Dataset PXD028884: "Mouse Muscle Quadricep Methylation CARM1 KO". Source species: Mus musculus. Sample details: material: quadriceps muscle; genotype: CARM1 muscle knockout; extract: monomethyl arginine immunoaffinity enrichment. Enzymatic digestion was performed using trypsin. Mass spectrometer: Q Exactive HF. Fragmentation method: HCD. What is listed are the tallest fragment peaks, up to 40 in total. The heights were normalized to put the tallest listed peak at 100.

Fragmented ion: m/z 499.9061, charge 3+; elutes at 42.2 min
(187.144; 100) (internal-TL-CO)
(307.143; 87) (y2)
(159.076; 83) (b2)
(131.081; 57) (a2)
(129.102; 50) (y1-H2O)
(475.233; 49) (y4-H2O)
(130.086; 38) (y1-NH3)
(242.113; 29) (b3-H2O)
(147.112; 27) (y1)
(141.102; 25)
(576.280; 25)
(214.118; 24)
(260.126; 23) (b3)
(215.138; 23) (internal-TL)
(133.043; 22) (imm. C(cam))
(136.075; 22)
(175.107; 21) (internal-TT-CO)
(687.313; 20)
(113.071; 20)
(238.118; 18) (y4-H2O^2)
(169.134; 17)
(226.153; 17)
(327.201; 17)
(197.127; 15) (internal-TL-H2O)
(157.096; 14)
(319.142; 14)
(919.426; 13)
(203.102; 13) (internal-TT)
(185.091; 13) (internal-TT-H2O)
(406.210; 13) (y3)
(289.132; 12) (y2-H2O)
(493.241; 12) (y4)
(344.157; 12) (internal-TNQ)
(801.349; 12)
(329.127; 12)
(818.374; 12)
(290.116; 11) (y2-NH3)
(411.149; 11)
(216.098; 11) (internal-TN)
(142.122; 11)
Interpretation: TGTLTTNQM(+57.02)SVC(+57.02)K
Reliability: 45%
Runners-up: (+57.02)-TGTLTTNQMSVC(+57.02)K [5%]
Same sequence; the site is what is uncertain.